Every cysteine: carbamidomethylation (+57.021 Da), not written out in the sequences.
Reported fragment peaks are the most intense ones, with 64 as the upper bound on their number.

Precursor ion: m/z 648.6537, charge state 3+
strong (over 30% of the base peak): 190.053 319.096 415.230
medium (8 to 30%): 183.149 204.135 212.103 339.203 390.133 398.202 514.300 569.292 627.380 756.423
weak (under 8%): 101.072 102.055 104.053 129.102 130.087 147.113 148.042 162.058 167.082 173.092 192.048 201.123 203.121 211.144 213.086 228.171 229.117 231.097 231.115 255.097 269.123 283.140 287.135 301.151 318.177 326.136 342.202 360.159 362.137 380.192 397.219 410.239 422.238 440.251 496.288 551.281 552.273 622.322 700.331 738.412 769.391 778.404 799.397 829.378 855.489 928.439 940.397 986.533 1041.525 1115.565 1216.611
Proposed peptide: [Acetyl]-M[Oxidation]EAPLQTEMVELVPNGK
Certainty: 99%
Formula: C83H138N20O29S2
Monoisotopic mass: 1942.9380 Da
Bond coverage: 14 of 16
From protein: Sodium-coupled neutral amino acid transporter 3 (SLC38A3, Q99624)
Residues: 1-17
Taxon: Homo sapiens
Observed mass: 1942.939 Da
Fragment annotation: 415.230 y4 | 190.053 b1 | 319.096 b2 | 339.203 int. PLQ | 756.423 y7 | 390.133 b3 | 514.300 y5 | 398.202 y4-NH3 | 183.149 int. PL-CO | 569.292 int. PLQTE | 627.380 y6 | 204.135 y2 | 212.103 int. PN | 211.144 int. PL | 855.489 y8 | 700.331 int. PLQTEM | 397.219 y4-H2O | 255.097 b2-CH4SO | 102.055 immonium E | 318.177 y3 | 104.053 immonium M | 162.058 a1 | 986.533 y9 | 229.117 int. VE | 101.072 immonium Q | 269.123 int. PNG | 1216.611 y11 | 129.102 y1-H2O | 301.151 y3-NH3 | 203.121 int. MV-CO | 440.251 int. PLQT | 231.097 int. TE | 738.412 y7-H2O | 769.391 y14-NH3^2+ | 362.137 a3 | 342.202 int. VEL | 201.123 int. VE-CO | 829.378 b7 | 360.159 int. EMV | 1115.565 y10 | 213.086 int. TE-H2O | 231.115 int. MV | 326.136 b3-CH4SO | 410.239 int. APLQ | 130.087 y1-NH3 | 147.113 y1

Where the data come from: Species of origin: Homo sapiens. Conditions of this sample: method: Q Exactive, LC-MS/MS. Protease: trypsin. The technique used to fragment the peptides was HCD.